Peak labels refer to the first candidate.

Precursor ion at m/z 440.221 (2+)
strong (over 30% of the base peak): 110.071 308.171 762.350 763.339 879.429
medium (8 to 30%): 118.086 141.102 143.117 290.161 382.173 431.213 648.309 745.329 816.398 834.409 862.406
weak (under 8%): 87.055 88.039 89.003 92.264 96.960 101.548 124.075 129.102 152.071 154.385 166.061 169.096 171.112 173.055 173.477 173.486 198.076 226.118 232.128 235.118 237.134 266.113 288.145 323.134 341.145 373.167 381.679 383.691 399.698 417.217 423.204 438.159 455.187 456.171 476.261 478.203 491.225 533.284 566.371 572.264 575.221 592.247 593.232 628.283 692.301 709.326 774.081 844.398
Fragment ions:
87.055 → immonium N
88.039 → immonium D
110.071 → immonium H
118.086 → y(1)
141.102 → int(PA-CO)
143.117 → a(2)
169.096 → int(PA)
171.112 → b(2)
173.055 → int(GD)
226.118 → int(PAG)
232.128 → y(2)
235.118 → int(HP)
237.134 → int(VH)
290.161 → b(3)-H2O
308.171 → b(3)
341.145 → int(PAGD)
373.167 → b(8)-NH3^2+
381.679 → b(8)^2+
431.213 → precursor-H2O^2+
455.187 → int(PAGDN)
476.261 → b(5)
533.284 → b(6)
572.264 → y(6)
648.309 → b(7)
692.301 → y(7)-NH3
709.326 → y(7)
745.329 → b(8)-NH3
762.350 → b(8)
879.429 → precursor
Ranking:
- AVHPAGDNV, probability 99%
PTMs: none; Chemical formula: C37H58N12O13; Monoisotopic mass: 878.4246 Da; Precursor neutral mass: 878.427 Da

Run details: The material is from Homo sapiens. Recorded for this sample: run type: fraction series; strain: SK-N-MC expressing HLA-A*02:01; material: cells; health: Ewing sarcoma; treatment: untreated; extract: HLA class I peptides (bb7.2 immunoprecipitation); fraction: 8. No protease was added before measurement. Acquired on Orbitrap Fusion.